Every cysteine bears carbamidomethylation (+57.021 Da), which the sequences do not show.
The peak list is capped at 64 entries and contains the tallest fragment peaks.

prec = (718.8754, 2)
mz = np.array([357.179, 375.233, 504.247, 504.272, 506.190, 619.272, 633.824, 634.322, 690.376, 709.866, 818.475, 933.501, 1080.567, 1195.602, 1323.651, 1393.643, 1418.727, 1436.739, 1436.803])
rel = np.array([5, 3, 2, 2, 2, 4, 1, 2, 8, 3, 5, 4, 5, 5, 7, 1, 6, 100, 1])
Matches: {"IGADFDKSVESIR": "99%"}
Elemental formula: C62H101N17O22
Calculated monoisotopic mass: 1435.7307 Da
Matched intensity: 93%
Bonds covered: 9 of 12
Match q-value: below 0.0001
Protein: Elongation factor G (fusA, B8H414)
Species: Caulobacter vibrioides
Interpreted peaks: y3 375.233 | y4 504.272 | y6 690.376 | y7 818.475 | y8 933.501 | y9 1080.567 | y10 1195.602 | y11^2 633.824 | y12 1323.651 | b4 357.179 | b5 504.247 | b6 619.272 | prec-H2O^2 709.866 | prec 1436.739 | y11^2 M+1 634.322

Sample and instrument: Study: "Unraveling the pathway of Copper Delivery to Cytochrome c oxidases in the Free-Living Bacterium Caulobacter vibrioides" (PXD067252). The sample material stems from Caulobacter vibrioides NA1000. Conditions of this sample: strain: NA1000; material: whole cells. Digestion was done with trypsin. Acquired on timsTOF Pro.